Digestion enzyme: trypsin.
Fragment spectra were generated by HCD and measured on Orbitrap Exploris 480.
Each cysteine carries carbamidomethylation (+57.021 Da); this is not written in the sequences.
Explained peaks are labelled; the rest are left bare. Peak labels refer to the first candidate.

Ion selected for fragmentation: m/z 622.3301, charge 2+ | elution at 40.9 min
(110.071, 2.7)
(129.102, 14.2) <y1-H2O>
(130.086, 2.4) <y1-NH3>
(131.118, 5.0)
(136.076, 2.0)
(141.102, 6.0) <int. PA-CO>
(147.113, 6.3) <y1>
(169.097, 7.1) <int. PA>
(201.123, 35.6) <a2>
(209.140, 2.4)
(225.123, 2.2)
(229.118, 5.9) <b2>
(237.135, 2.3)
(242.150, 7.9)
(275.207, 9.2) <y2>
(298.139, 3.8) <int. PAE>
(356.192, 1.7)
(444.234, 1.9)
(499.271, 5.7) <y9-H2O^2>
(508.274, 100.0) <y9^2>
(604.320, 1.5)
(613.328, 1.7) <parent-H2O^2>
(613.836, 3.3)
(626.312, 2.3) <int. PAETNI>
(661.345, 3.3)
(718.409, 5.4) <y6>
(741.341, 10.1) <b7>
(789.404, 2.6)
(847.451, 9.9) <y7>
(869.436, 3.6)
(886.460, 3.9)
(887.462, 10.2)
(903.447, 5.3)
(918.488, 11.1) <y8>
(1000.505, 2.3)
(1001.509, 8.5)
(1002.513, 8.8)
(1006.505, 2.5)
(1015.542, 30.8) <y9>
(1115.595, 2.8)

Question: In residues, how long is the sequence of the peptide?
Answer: It has 11 residues.

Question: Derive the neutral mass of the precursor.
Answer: It is 1242.646 Da, since (m/z − 1.00728) × 2 gives that value.

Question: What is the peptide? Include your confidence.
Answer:
#1 DIPAETNIDKK (confidence 99%)
Likely also present: KLVNQGMIQGR [z=2] - 604.32 y5 | 661.35 y6 | 789.40 y7 | 903.45 y8 | 1002.51 y9 | 1115.60 y10